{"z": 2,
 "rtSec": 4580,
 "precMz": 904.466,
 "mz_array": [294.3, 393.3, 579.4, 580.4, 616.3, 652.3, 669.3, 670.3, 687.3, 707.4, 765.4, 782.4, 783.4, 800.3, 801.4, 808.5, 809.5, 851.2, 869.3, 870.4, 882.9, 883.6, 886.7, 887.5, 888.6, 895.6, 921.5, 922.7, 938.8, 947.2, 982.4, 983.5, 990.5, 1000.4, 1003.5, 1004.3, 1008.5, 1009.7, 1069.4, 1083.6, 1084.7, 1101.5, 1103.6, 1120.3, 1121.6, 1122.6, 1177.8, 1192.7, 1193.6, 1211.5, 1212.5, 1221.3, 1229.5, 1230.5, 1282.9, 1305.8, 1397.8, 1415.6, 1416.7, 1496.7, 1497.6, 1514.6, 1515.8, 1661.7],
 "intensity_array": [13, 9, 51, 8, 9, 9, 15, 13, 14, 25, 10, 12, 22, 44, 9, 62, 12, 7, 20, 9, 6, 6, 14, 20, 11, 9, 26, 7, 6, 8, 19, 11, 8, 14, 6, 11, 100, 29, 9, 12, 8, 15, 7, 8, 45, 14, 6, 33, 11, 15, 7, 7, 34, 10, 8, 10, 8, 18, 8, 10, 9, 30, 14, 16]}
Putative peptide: SGNEDLALSLTQWVFK, 99%
Elemental formula: C82H126N20O26 | Matched intensity: 83% | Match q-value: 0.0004 | Measured neutral mass: 1806.917 Da | Residues whose order the peaks leave open: S1-D5
Ions assigned: 294.3 is y_2, 393.3 is y_3, 579.4 is y_4, 580.4 is y_4 isotope, 616.3 is b_6, 669.3 is b_7-H2O, 687.3 is b_7, 707.4 is y_5, 782.4 is b_8-H2O, 783.4 is b_8-NH3, 800.3 is b_8, 801.4 is b_8 isotope, 808.5 is y_6, 809.5 is y_6 isotope, 887.5 is b_9, 888.6 is b_9 isotope, 895.6 is parent-H2O++, 921.5 is y_7, 922.7 is y_7 isotope, 982.4 is b_10-H2O, 983.5 is b_10-H2O isotope, 990.5 is y_8-H2O, 1000.4 is b_10, 1008.5 is y_8, 1009.7 is y_8 isotope, 1083.6 is b_11-H2O, 1084.7 is b_11-H2O isotope, 1101.5 is b_11, 1103.6 is y_9-H2O, 1121.6 is y_9, 1122.6 is y_9 isotope, 1192.7 is y_10, 1193.6 is y_10 isotope, 1211.5 is b_12-H2O, 1229.5 is b_12, 1230.5 is b_12 isotope, 1305.8 is y_11, 1415.6 is b_13, 1416.7 is b_13 isotope, 1496.7 is b_14-H2O, 1497.6 is b_14-H2O isotope, 1514.6 is b_14, 1515.8 is b_14 isotope, 1661.7 is b_15

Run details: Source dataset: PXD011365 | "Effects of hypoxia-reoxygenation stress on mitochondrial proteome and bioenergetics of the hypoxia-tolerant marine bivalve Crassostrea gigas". The sample originates from Magallana gigas. The sample: material: gill mitochondria. The protease here was trypsin. Fragmentation method: CID. Fragment tolerance: 0.5 m/z.